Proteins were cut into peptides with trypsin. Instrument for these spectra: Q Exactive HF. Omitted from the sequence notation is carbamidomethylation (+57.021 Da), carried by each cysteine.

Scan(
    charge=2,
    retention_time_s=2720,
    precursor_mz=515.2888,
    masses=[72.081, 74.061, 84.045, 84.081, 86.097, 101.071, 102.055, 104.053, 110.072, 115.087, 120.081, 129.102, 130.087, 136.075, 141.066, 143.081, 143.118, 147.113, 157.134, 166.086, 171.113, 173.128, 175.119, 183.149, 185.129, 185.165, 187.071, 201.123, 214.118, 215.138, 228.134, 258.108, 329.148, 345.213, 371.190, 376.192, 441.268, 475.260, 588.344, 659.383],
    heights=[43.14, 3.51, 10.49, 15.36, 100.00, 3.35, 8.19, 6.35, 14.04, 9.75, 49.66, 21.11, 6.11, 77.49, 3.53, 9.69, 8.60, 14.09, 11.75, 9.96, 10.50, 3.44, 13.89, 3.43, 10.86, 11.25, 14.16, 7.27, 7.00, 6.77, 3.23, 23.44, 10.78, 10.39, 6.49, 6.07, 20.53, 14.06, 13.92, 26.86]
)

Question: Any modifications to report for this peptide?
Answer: No.

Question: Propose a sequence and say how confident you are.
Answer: ADALAIVSNR
Conf.: 0.99

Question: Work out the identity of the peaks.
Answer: 72.081 (imm V); 86.097 (imm L/I); 157.134 (internal-AL-CO); 175.119 (y(1)); 185.129 (internal-AL); 187.071 (b(2)); 258.108 (b(3)); 371.190 (b(4)); 376.192 (y(3)); 475.260 (y(4)); 588.344 (y(5)); 659.383 (y(6))

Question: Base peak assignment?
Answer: The peak at m/z 86.097 is the ion imm L/I, which here means the immonium ion of leucine or isoleucine.